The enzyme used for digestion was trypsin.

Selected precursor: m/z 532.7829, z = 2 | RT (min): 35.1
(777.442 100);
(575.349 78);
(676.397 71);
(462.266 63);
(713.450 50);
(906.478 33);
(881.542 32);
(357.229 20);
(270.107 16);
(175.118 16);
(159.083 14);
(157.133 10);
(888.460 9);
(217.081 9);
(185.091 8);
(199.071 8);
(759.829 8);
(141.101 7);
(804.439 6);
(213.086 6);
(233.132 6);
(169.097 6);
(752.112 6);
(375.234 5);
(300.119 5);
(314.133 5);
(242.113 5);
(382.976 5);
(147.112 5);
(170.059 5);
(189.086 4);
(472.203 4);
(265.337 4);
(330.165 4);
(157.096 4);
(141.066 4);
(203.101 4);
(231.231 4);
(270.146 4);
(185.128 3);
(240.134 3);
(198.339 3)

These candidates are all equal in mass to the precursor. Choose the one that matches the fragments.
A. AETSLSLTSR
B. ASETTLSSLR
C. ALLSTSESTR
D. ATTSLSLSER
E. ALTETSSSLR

Which one? B, ASETTLSSLR. Matched fragment ions of the b and y series: 2 for A, 7 for B, 2 for C, 1 for D and 4 for E.

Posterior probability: 99%
Fragment assignments: 141.07 [b2-H2O], 175.12 [y1], 185.09 [internal TT-H2O], 189.09 [internal SE-CO], 199.07 [internal SE-H2O], 203.10 [internal TT], 217.08 [internal SE], 270.11 [b3-H2O], 375.23 [y3], 462.27 [y4], 472.20 [b5-H2O], 575.35 [y5], 676.40 [y6], 777.44 [y7], 906.48 [y8]